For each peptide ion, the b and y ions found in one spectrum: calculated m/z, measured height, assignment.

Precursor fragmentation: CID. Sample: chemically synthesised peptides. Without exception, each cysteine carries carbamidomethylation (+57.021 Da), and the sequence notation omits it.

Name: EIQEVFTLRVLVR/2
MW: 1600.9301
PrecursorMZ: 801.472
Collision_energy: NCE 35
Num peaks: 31
243.134 10 b2
274.187 30 y2
371.193 70 b3
387.271 50 y3
486.340 140 y4
500.235 240 b4
502.324 40 y8++
551.858 539 y9++
558.806 40 b9++
599.304 90 b5
608.340 50 b10++
616.380 110 y10++
642.441 120 y5
664.882 60 b11++
680.409 190 y11++
714.417 40 b12++
736.951 999 y12++
746.372 90 b6
755.525 120 y6
847.420 40 b7
856.573 40 y7
960.504 20 b8
1003.641 80 y8
1102.709 50 y9
1116.605 100 b9
1215.673 100 b10
1231.752 180 y10
1328.757 80 b11
1359.811 180 y11
1427.826 380 b12
1472.895 20 y12

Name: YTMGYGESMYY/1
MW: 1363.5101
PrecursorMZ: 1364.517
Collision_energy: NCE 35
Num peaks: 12
616.244 40 b5
673.265 60 b6
692.260 20 y5
749.281 120 y6
802.308 220 b7
889.340 160 b8
912.344 140 y7
969.366 240 y8
1020.380 559 b9
1100.406 380 y9
1183.443 999 b10
1201.454 40 y10

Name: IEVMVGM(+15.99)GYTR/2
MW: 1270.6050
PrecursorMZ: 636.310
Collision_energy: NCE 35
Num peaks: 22
243.134 200 b2
276.167 60 y2
342.202 200 b3
400.192 30 y7++
439.230 30 y3
465.712 20 y8++
473.243 150 b4
496.251 150 y4
515.246 280 y9++
572.311 290 b5
579.768 40 y10++
629.333 10 b6
643.287 60 y5
700.308 999 y6
776.368 80 b7
799.377 440 y7
833.390 20 b8
930.417 380 y8
996.453 70 b9
1029.486 360 y9
1097.501 40 b10
1158.528 10 y10

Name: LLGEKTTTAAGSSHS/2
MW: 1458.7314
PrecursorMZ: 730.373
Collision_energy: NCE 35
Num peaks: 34
227.175 111 b2
243.109 71 y2
284.197 40 b3
330.141 111 y3
372.219 20 b7++
413.239 151 b4
417.173 40 y4
422.742 20 b8++
460.209 30 y10++
474.194 414 y5
493.779 20 b10++
524.257 81 y11++
541.334 50 b5
545.231 252 y6
565.806 71 b12++
588.778 282 y12++
616.269 282 y7
617.289 979 y13++
642.382 232 b6
673.831 575 y14++
677.852 999 b14++
717.316 363 y8
743.430 161 b7
818.364 343 y9
844.477 182 b8
915.515 353 b9
919.412 797 y10
986.552 252 b10
1043.573 121 b11
1047.506 434 y11
1130.605 121 b12
1176.549 40 y12
1217.637 252 b13
1233.571 141 y13

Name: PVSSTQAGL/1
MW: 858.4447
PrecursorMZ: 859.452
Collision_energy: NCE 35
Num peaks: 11
284.160 60 b3
371.193 50 b4
388.219 140 y4
472.240 130 b5
489.267 130 y5
576.299 80 y6
600.299 579 b6
663.331 330 y7
671.336 999 b7
728.357 689 b8
762.399 30 y8

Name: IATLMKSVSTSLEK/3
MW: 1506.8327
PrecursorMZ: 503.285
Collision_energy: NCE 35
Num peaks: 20
185.128 70 b2
286.176 20 b3
332.679 40 y6++
382.213 20 y7++
389.239 10 y3
422.752 20 b8++
425.729 20 y8++
466.268 20 b9++
476.271 30 y4
489.777 20 y9++
530.301 10 b5
555.297 140 y10++
577.319 40 y5
611.839 130 y11++
662.363 999 y12++
664.351 190 y6
681.371 10 b13++
697.882 200 y13++
745.428 10 b7
850.452 20 y8